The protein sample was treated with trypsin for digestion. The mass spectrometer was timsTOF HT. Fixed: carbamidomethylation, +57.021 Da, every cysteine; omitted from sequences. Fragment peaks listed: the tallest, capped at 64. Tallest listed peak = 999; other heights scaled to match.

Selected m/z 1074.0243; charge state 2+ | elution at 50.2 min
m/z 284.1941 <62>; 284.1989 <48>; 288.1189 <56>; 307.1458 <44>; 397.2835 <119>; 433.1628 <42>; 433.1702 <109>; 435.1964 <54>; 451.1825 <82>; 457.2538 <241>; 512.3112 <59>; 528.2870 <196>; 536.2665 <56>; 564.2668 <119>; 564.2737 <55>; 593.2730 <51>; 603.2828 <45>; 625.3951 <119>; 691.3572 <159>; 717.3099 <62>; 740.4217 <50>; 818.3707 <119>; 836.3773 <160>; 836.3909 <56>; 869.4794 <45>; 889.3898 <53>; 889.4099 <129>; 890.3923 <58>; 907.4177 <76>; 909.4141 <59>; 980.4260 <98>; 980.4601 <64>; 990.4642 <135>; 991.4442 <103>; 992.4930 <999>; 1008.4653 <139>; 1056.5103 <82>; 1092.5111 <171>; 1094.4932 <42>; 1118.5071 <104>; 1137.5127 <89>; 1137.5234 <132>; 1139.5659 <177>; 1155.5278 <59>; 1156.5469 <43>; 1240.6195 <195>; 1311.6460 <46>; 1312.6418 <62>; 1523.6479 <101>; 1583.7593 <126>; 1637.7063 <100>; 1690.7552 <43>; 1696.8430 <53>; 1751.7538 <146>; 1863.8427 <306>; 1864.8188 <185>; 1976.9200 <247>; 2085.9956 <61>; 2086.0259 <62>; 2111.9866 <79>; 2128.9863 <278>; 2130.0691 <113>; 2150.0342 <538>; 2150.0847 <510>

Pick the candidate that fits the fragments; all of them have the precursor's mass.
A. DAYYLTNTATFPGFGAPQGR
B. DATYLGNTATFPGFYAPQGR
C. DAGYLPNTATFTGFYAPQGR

Which one? B, DATYLGNTATFPGFYAPQGR.

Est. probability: 99%
Ions assigned:
992.4930 → y9
457.2538 → y4
528.2870 → y5
1240.6195 → y11
1139.5659 → y10
836.3773 → b8
691.3572 → y6
1008.4653 → b10
990.4642 → b10-H2O
1137.5234 → b11-H2O
889.4099 → b9-H2O
1583.7593 → y15
564.2668 → b5
818.3707 → b8-H2O
433.1702 → b4-H2O
991.4442 → b10-NH3
451.1825 → b4
907.4177 → b9
1312.6418 → y12+i
717.3099 → b7-H2O
1155.5278 → b11
890.3923 → b9-NH3
288.1189 → b3
1696.8430 → y16
1311.6460 → y12
603.2828 → b6-H2O
1690.7552 → b16